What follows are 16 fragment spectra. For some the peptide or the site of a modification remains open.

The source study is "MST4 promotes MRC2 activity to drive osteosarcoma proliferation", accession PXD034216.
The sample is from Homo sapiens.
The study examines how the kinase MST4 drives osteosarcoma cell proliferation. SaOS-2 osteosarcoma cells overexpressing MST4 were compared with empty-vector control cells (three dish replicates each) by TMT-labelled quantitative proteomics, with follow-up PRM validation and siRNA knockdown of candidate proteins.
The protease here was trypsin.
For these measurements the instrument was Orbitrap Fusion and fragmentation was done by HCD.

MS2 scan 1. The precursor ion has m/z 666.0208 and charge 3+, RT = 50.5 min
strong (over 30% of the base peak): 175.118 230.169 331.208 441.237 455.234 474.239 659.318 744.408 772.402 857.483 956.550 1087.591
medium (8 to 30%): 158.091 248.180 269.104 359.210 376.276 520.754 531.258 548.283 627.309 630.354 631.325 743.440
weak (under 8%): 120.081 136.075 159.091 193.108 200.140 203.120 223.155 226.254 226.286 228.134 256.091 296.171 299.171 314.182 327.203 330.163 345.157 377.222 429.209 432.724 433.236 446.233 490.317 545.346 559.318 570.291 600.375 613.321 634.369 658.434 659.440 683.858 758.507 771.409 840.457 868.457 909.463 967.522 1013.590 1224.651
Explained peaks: y1 175.118; y3 331.208; y4 446.233; y5 559.318; y6 630.354; y7 743.440; y8 857.483; y9 956.550; y10 1087.591; y11 1224.651; b1 359.210; b2 474.239; b3 531.258; b4 659.318; b5 772.402; b6 909.463; b6 2+ 455.234; b7 2+ 520.754; b8 2+ 570.291; b9 2+ 627.309; b10 2+ 683.858; y1-NH3 158.091; y3-NH3 314.182; y4-NH3 429.209; y8-NH3 840.457; a4 631.325; a5 744.408; NL-CO internal 200.140; NL internal 228.134; HM internal 269.104; GQL internal 299.171; VNL internal 327.203; MVN internal 345.157; tag ion 230.169
Candidates:
#1 [+229.1629]-EN[+0.9840]GQLHMVNLALDGVR (confidence 0.99)

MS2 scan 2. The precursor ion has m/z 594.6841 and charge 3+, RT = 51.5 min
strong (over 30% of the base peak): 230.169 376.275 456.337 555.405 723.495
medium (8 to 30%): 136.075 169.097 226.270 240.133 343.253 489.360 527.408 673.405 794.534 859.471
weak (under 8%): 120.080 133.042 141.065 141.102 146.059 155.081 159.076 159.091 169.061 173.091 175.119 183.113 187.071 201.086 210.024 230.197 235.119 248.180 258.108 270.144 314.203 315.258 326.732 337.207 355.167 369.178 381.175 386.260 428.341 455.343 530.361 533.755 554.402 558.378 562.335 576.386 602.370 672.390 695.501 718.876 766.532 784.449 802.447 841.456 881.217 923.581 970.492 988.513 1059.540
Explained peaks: y1 376.275; y2 489.360; y3 576.386; y4 673.405; y4 2+ 337.207; y5 802.447; y6 859.471; y7 988.513; y8 1059.540; b1 343.253; b2 456.337; b3 555.405; b5 723.495; b6 794.534; b7 923.581; y3-H2O 558.378; y6-H2O 841.456; y7-H2O 970.492; a1 315.258; a2 428.341; a3 527.408; a5 695.501; a6 766.532; PA-CO internal 141.102; EG-CO internal 159.076; EG-H2O internal 169.061; PA internal 169.097; AE-CO internal 173.091; EG internal 187.071; AE internal 201.086; PAA internal 240.133; AEG internal 258.108; PAAE internal 369.178; tag ion 230.169
Candidates:
#1 [+229.1629]-LLVPAAEGED[-18.0106]SLK[+229.1629] (confidence 0.55)
#2 [+229.1629]-LLVPAAEGEDS[-18.0106]LK[+229.1629] (confidence 0.35)
The peaks do not settle the modification site.

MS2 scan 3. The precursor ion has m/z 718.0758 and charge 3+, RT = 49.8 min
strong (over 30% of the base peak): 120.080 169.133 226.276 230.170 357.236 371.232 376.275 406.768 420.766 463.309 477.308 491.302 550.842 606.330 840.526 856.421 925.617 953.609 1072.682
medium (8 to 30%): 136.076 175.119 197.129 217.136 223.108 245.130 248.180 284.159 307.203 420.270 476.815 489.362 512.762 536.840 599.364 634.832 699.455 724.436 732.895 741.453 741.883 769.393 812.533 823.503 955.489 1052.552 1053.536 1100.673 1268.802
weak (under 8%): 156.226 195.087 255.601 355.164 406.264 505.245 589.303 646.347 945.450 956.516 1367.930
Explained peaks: y1 376.275; y2 491.302; y3 606.330; y4 769.393; y5 856.421; y6 955.489; y7 1052.552; b3 2+ 307.203; b4 741.453; b4 2+ 371.232; b5 840.526; b5 2+ 420.766; b6 953.609; b6 2+ 477.308; b7 1100.673; b7 2+ 550.842; b8 2+ 599.364; y3-NH3 589.303; b4-NH3 724.436; b5-NH3 823.503; a5 812.533; a6 925.617; a7 1072.682; PV-CO internal 169.133; PV internal 197.129; FP-CO internal 217.136; FP internal 245.130; PVS internal 284.159; F immonium 120.080; Y immonium 136.076; tag ion 230.170
Candidates:
#1 [+229.1629]-RLNQVIFPVSYN[+0.9840]DK[+229.1629] (confidence 0.99)

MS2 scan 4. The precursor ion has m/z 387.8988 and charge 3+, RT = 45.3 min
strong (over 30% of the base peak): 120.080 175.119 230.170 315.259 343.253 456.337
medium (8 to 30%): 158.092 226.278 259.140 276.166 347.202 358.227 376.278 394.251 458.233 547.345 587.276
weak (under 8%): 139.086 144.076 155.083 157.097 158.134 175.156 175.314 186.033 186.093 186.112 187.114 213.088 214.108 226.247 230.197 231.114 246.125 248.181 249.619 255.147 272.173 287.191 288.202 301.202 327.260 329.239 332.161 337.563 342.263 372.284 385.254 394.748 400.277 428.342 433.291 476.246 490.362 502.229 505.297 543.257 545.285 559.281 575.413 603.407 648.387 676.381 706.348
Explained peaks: y1 175.119; y2 276.166; y3 347.202; y4 476.246; y5 559.281; y6 706.348; b1 343.253; b2 456.337; b3 603.407; y1-NH3 158.092; y2-NH3 259.140; y4-H2O 458.233; a1 315.259; a2 428.342; a3 575.413; T[-18.0106]E internal 213.088; FT[-18.0106] internal 231.114; F immonium 120.080; tag ion 230.170
Candidates:
#1 [+229.1629]-ILFT[-18.0106]EATR (confidence 0.85)

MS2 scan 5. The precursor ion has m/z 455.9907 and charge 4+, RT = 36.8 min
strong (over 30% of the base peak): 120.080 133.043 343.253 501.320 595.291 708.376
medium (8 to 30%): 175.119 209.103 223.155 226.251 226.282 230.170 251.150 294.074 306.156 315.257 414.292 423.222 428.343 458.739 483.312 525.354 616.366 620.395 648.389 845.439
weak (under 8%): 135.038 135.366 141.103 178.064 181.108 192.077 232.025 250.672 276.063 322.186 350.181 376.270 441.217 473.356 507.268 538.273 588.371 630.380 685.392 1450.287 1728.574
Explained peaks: y1 175.119; y3 441.217; y4 538.273; y5 595.291; y6 708.376; y7 845.439; y7 2+ 423.222; y8 2+ 458.739; y9 2+ 507.268; b1 343.253; b2 414.292; b3 501.320; b4 648.389; b3-H2O 483.312; b4-H2O 630.380; a1 315.257; a4 620.395; AH-CO internal 181.108; AH internal 209.103; HL-CO internal 223.155; HL internal 251.150; PAH internal 306.156; AHL internal 322.186; F immonium 120.080; C(cam) immonium 133.043; tag ion 230.170
Candidates:
#1 [+229.1629]-LASFC[+57.0215]PAHLGPHER (confidence 0.99)

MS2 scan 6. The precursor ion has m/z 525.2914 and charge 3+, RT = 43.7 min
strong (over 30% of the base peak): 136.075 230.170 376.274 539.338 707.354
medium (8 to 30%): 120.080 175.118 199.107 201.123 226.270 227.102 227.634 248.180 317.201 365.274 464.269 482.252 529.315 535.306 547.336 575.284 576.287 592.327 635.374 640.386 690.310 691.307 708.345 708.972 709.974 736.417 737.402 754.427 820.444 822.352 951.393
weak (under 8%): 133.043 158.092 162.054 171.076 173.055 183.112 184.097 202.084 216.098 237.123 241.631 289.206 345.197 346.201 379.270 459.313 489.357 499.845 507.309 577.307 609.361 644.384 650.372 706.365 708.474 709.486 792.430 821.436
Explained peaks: y1 376.274; y2 539.338; y3 640.386; y4 754.427; b1 317.201; b2 464.269; b3 535.306; b4 592.327; b5 707.354; b6 820.444; y4-H2O 736.417; y4-NH3 737.402; a1 289.206; a3 507.309; GN[+0.9840] internal 173.055; NT internal 216.098; F immonium 120.080; Y immonium 136.075; tag ion 230.170
Candidates:
#1 [+229.1629]-SFAGN[+0.9840]LNTYK[+229.1629] (confidence 0.99)

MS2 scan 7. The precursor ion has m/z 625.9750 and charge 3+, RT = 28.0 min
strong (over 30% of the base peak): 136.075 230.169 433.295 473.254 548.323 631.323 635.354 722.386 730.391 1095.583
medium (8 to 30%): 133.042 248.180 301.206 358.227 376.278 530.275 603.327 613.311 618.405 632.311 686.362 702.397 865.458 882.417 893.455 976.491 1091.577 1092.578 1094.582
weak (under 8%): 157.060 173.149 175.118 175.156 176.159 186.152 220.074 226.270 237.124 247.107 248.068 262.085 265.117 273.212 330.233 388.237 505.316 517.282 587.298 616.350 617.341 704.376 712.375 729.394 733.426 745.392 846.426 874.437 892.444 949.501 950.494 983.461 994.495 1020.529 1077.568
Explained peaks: y1 376.278; y2 433.295; y3 548.323; y4 635.354; y5 722.386; y6 882.417; y7 983.461; b1 358.227; b2 473.254; b3 530.275; b4 631.323; b5 730.391; b6 893.455; b7 994.495; y4-H2O 617.341; y5-H2O 704.376; b4-H2O 613.311; b5-H2O 712.375; b7-H2O 976.491; a1 330.233; a4 603.327; a5 702.397; a6 865.458; C[+57.0215]S-CO internal 220.074; YT-CO internal 237.124; YT-H2O internal 247.107; C[+57.0215]S internal 248.068; TC[+57.0215] internal 262.085; YT internal 265.117; C(cam) immonium 133.042; Y immonium 136.075; tag ion 230.169
Candidates:
#1 [+229.1629]-QN[+0.9840]GTVYTC[+57.0215]SSDGK[+229.1629] (confidence 0.99)

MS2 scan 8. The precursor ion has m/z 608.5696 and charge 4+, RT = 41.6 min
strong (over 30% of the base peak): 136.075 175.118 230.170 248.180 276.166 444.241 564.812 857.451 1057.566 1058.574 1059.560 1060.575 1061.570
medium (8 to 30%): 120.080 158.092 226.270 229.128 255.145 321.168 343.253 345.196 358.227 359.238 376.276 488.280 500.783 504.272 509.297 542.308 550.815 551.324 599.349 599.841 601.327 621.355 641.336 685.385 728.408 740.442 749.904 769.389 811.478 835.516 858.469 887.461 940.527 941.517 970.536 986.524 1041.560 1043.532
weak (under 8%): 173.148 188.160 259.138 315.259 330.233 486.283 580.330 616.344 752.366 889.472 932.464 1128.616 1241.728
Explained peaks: y1 175.118; y4 504.272; y5 641.336; y5 2+ 321.168; y6 769.389; y7 932.464; b6 887.461; b6 2+ 444.241; b7 2+ 500.783; b8 1128.616; b8 2+ 564.812; b9 2+ 621.355; b10 2+ 685.385; b11 2+ 749.904; y1-NH3 158.092; y6-NH3 752.366; Y immonium 136.075; tag ion 230.170
Candidates:
#1 [+229.1629]-SRGELDLQLQEYQHSLER as its M+1 isotope (confidence 0.99)

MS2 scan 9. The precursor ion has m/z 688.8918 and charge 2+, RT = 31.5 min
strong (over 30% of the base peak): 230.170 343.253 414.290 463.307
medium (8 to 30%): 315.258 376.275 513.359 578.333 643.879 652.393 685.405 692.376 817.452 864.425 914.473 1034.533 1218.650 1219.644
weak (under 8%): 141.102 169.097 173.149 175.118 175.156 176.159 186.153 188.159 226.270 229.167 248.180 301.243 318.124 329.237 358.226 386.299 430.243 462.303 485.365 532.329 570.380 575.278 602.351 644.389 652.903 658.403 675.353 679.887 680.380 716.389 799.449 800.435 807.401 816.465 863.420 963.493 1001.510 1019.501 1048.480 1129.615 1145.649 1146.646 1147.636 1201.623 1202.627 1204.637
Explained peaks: y1 376.275; y2 463.307; y3 578.333; y4 692.376; y5 807.401; y6 864.425; y7 963.493; y8 1034.533; b1 343.253; b2 414.290; b3 513.359; b4 570.380; b5 685.405; b6 799.449; b7 914.473; b8 1001.510; y4-NH3 675.353; a1 315.258; a2 386.299; a3 485.365; parent-H2O 2+ 679.887; parent-NH3 2+ 680.380; tag ion 230.170
Candidates:
#1 [+229.1629]-LAVGDNN[+0.9840]SK[+229.1629] (confidence 0.99)

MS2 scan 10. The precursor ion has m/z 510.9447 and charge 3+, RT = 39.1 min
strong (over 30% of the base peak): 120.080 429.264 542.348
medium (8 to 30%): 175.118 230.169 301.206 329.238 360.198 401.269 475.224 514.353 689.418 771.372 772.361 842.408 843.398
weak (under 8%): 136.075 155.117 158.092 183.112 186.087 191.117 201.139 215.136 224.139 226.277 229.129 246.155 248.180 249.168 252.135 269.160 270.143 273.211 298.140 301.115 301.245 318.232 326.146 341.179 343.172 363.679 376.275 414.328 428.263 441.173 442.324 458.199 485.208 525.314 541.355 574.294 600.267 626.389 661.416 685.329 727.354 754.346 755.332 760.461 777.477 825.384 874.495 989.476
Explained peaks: y1 175.118; y2 246.155; y3 360.198; y4 475.224; y5 574.294; y7 771.372; y8 842.408; y9 989.476; b1 301.206; b2 429.264; b3 542.348; b4 689.418; b6 874.495; y1-NH3 158.092; y2-NH3 229.129; y3-NH3 343.172; y4-NH3 458.199; y7-NH3 754.346; y8-NH3 825.384; a1 273.211; a2 401.269; a3 514.353; a4 661.416; T[-18.0106]V-CO internal 155.117; T[-18.0106]V internal 183.112; AN internal 186.087; T[-18.0106]VD internal 298.140; DNA internal 301.115; F immonium 120.080; tag ion 230.169
Candidates:
#1 [+229.1629]-AQIFANT[-18.0106]VDNAR (confidence 0.90)

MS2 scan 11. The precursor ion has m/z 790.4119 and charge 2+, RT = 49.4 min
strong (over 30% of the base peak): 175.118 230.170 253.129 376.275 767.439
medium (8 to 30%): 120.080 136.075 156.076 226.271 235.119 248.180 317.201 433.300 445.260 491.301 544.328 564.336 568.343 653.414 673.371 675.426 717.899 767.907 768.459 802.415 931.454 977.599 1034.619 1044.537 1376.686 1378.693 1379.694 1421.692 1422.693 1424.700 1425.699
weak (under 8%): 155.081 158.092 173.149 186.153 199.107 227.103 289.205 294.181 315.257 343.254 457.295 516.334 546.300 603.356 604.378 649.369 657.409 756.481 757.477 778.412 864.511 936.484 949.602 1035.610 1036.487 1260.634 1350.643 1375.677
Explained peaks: y1 175.118; y5 649.369; y6 778.412; y8 1036.487; b1 317.201; b2 445.260; b3 544.328; b4 673.371; b5 802.415; b6 931.454; b7 1044.537; y1-NH3 158.092; a1 289.205; a3 516.334; F immonium 120.080; tag ion 230.170
Candidates:
#1 [+229.1629]-SQVEEELFS[+27.9949]VR (confidence 0.85)

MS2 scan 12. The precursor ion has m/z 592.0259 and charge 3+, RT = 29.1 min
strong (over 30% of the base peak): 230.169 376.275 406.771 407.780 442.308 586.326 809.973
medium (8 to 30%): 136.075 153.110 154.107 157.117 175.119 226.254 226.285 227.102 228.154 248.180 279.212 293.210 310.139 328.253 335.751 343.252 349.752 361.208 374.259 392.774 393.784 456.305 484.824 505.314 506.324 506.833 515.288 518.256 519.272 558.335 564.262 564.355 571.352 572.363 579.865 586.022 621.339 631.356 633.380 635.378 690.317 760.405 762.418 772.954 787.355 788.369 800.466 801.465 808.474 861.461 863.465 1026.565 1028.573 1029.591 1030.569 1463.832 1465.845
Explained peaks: y1 376.275; y3 564.355; y4 633.380; y5 762.418; y6 863.465; b3 2+ 407.780; b4 2+ 456.305; b5 2+ 506.833; b6 2+ 571.352; parent-H2O 3+ 586.022; tag ion 230.169
Candidates:
#1 [+229.1629]-K[+229.1629]INPTES[-18.0106]TSK[+229.1629] (confidence 0.85)

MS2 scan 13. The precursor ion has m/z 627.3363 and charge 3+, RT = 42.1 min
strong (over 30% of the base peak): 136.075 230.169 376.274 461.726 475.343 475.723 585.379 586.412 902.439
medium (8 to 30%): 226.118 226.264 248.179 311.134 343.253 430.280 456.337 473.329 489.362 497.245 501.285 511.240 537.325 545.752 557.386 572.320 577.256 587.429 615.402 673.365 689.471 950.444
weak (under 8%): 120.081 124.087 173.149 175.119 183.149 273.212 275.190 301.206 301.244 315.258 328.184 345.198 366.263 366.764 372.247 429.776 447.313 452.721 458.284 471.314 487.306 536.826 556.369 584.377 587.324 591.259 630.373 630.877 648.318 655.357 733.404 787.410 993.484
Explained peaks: y1 376.274; y2 489.362; y3 586.412; b1 345.198; b2 458.284; b3 587.324; b6 950.444; b6 2+ 475.723; b7 2+ 511.240; b8 2+ 591.259; a2 430.280; tag ion 230.169
Candidates:
#1 [+229.1629]-DLEED[-18.0106]HAC[+57.0215]IPIK[+229.1629] (confidence 0.45)
#2 [+229.1629]-DLEE[-18.0106]DHAC[+57.0215]IPIK[+229.1629] (confidence 0.40)
The peaks do not settle the modification site.

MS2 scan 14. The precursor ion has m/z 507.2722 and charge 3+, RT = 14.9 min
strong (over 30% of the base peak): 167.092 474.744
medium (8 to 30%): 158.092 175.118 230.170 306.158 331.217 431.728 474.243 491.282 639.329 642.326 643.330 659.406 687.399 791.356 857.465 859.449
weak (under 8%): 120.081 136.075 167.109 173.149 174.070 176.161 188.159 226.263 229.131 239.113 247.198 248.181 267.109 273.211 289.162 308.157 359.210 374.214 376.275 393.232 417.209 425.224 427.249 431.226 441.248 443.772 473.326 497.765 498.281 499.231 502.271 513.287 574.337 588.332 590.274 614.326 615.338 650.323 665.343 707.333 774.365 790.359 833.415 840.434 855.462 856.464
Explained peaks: y1 175.118; y3 374.214; y4 502.271; y5 639.329; y6 833.415; y6 2+ 417.209; b3 491.282; b4 588.332; b5 687.399; b6 2+ 441.248; y1-NH3 158.092; a5 659.406; F immonium 120.081; tag ion 230.170
Candidates:
#1 [+229.1629]-FGGPVH[+57.0215]HQAQR (confidence 0.75)

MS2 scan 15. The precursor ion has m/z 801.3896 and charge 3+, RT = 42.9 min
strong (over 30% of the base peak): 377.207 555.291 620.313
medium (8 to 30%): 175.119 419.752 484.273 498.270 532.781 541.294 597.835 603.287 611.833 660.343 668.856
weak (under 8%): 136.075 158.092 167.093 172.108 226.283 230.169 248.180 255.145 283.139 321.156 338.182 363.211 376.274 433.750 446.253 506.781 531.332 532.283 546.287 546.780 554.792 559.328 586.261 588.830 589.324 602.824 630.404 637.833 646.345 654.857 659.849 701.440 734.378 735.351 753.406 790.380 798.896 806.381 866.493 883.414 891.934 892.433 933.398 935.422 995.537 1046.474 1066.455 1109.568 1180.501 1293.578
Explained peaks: y1 175.119; y2 338.182; y5 620.313; y7 806.381; y8 935.422; y9 1066.455; y10 1180.501; y11 1293.578; b3 559.328; b4 753.406; b4 2+ 377.207; b5 866.493; b5 2+ 433.750; b6 995.537; b6 2+ 498.270; b7 1109.568; b7 2+ 555.291; b8 2+ 611.833; b9 2+ 668.856; b10 2+ 734.378; b11 2+ 798.896; b13 2+ 891.934; y1-NH3 158.092; y2-NH3 321.156; y5-NH3 603.287; b7-H2O 2+ 546.287; b7-NH3 2+ 546.780; b8-H2O 2+ 602.824; b9-H2O 2+ 659.849; b9-NH3 2+ 660.343; b11-NH3 2+ 790.380; b13-NH3 2+ 883.414; a3 531.332; PGQ internal 283.139; Y immonium 136.075; tag ion 230.169; b13 2+ M+1 892.433
Candidates:
#1 [+229.1629]-SELH[+57.0215]IENLNMEADPGQYR (confidence 0.90)

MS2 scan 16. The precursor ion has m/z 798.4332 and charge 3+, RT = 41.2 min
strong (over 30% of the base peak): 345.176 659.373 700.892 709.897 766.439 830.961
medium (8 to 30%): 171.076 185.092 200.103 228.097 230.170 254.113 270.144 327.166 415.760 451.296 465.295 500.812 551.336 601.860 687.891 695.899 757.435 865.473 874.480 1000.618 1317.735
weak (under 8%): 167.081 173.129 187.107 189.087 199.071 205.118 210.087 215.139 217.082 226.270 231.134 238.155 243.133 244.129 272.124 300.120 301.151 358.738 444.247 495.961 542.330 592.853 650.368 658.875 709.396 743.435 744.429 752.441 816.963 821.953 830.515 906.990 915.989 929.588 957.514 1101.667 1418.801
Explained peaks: y2 205.118; y4 345.176; y5 444.247; b2 2+ 358.738; b3 830.515; b3 2+ 415.760; b4 929.588; b4 2+ 465.295; b5 1000.618; b5 2+ 500.812; b6 1101.667; b6 2+ 551.336; b7 2+ 601.860; b8 1317.735; b8 2+ 659.373; b9 2+ 709.897; b10 2+ 766.439; b11 2+ 830.961; b12 2+ 874.480; y2-H2O 187.107; y3-H2O 270.144; y4-H2O 327.166; b6-H2O 2+ 542.330; b7-H2O 2+ 592.853; b8-H2O 2+ 650.368; b9-H2O 2+ 700.892; b10-H2O 2+ 757.435; b11-H2O 2+ 821.953; b12-H2O 2+ 865.473; b13-H2O 2+ 915.989; T[-18.0106]S internal 171.076; ST internal 189.087; TD-H2O internal 199.071; GT[-18.0106]S-H2O internal 210.087; TL internal 215.139; TD internal 217.082; GT[-18.0106]S internal 228.097; LE internal 243.133; tag ion 230.170
Candidates:
#1 [+229.1629]-K[+229.1629]ENVATTDTLESTTVGT[-18.0106]SV (confidence 0.70)
#2 [+229.1629]-K[+229.1629]ENVATTDTLESTTVGTS[-18.0106]V (confidence 0.10)
The peaks do not settle the modification site.